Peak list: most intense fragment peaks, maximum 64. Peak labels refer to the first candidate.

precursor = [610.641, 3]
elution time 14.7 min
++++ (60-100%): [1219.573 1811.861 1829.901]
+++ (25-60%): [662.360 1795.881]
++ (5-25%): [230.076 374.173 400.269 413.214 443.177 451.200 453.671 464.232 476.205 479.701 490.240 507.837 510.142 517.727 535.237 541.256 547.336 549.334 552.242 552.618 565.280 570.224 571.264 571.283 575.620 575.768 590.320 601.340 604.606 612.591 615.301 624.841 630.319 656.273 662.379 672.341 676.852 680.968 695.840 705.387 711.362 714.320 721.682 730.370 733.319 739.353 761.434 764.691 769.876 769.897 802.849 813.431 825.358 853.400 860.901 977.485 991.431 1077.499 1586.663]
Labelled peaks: 400.269 -> y3 +PKR, 547.336 -> y4 +F, 662.360 -> y5 +D, 761.434 -> y6 +V, 977.485 -> y8 +DT, 630.319 -> y11²⁺ +PAN, 571.264 -> b5, 739.353 -> b7 +PA, 853.400 -> b8 +N, 535.237 -> b10²⁺ +DT, 476.205 -> b9-NH3²⁺, 575.768 -> b11-H2O²⁺, 711.362 -> a7, 1829.901 -> precursor
Ranked matches:
  KPTEDPANDTVDFPKR	0.90
Matched intensity: 29%
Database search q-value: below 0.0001

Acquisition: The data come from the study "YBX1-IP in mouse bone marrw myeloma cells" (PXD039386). Biological source: Mus musculus. The protease here was trypsin. Instrument: Q Exactive HF, CID.